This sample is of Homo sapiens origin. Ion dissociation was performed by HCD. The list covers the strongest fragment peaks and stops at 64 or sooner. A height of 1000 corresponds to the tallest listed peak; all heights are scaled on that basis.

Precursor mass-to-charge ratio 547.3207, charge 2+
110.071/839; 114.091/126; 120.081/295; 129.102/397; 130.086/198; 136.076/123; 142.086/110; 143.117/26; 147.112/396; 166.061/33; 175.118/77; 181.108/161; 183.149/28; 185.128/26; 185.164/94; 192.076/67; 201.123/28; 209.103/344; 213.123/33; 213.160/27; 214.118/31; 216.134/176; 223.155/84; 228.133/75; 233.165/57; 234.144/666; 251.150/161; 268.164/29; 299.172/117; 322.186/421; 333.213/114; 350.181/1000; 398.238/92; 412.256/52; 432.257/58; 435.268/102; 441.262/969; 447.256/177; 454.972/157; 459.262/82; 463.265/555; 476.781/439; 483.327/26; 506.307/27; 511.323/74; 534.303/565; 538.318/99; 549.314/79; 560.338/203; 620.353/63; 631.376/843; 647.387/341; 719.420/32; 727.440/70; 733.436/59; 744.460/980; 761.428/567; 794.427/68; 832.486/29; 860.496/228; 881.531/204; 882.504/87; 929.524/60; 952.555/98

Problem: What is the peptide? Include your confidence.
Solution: [+42.0106]-VAHLAINVSK
Confidence: 99%

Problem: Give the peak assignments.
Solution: 110.071 = Imm-H, 114.091 = a1+, 129.102 = y1-H2O+, 130.086 = y1-NH3+, 142.086 = b1+, 147.112 = y1+, 181.108 = internal AH-CO, 185.128 = a2+, 209.103 = internal AH, 213.123 = b2+, 214.118 = internal NV, 216.134 = y2-H2O+, 223.155 = internal HL-CO, 228.133 = internal IN, 234.144 = y2+, 251.150 = internal HL, 299.172 = internal AIN, 322.186 = a3+, 333.213 = y3+, 350.181 = b3+, 398.238 = internal AINV, 412.256 = internal LAIN, 432.257 = y8-H2O++, 435.268 = a4+, 441.262 = y8++, 447.256 = y4+, 463.265 = b4+, 476.781 = y9++, 506.307 = a5+, 534.303 = b5+, 538.318 = p-H2O++, 560.338 = y5+, 631.376 = y6+, 647.387 = b6+, 727.440 = y7-NH3+, 733.436 = a7+, 744.460 = y7+, 761.428 = b7+, 860.496 = b8+, 929.524 = b9-H2O+, 952.555 = y9+

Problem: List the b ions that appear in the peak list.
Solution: b1, b2, b3, b4, b5, b6, b7 and b8.

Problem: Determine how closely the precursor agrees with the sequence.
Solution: The error is -2.1 ppm, given a calculated m/z of 547.3218.